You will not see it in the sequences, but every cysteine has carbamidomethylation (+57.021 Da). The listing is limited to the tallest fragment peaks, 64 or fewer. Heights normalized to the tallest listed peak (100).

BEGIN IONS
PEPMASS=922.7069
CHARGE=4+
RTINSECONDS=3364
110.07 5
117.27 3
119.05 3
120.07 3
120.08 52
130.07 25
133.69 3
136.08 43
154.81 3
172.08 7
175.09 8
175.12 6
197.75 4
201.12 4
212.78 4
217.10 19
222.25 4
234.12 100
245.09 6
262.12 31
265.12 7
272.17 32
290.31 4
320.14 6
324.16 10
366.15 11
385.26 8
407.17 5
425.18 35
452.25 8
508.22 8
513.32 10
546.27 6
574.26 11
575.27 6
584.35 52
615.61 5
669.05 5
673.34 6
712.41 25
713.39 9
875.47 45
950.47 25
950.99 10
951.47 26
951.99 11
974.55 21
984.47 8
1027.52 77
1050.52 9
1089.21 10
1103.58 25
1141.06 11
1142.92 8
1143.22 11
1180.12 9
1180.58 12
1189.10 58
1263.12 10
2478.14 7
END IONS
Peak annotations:
- y1 +R, 175.12
- y2 +P, 272.17
- y3 +L, 385.26
- y4 +Q, 513.32
- y5 +A, 584.35
- y6 +Q, 712.41
- y7 +Y, 875.47
- y8 +V, 974.55
- y9 +E, 1103.58
- y16^2, 950.47
- y21^2, 1189.10
- y30^3, 1142.92
- b2 +NF, 262.12
- b3 +Y, 425.18
- b9, 1027.52
- y21-17^2, 1180.58
- b2-17, 245.09
- b3-18, 407.17
- b4-18, 508.22
- a2, 234.12
- int VT, 201.12
- int YT, 265.12
- int PPE, 324.16
- int PPEK, 452.25
- imm H, 110.07
- imm F, 120.08
- imm Y, 136.08
Possible sequences: {"NFYTLVTSTHFPPEPGPPEKTEDEVYQAQLPR": "90%"}
PTMs: none
Elemental formula: C168H247N41O53
Calculated mass: 3686.7893 Da
Precursor mass error: +2.5 ppm
Intensity explained: 72%
Bond coverage: 14 of 31
Protein: Protein fuzzy homolog (FUZ, Q9BT04)
Protein's organism: Homo sapiens
Precursor neutral mass: 3686.798 Da
Order taken from the database: N1-F2, T4-T9, H10-F11, P12-G16, P17-D23

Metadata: Sample origin: Homo sapiens. Protease: trypsin. The spectra were recorded with HCD fragmentation.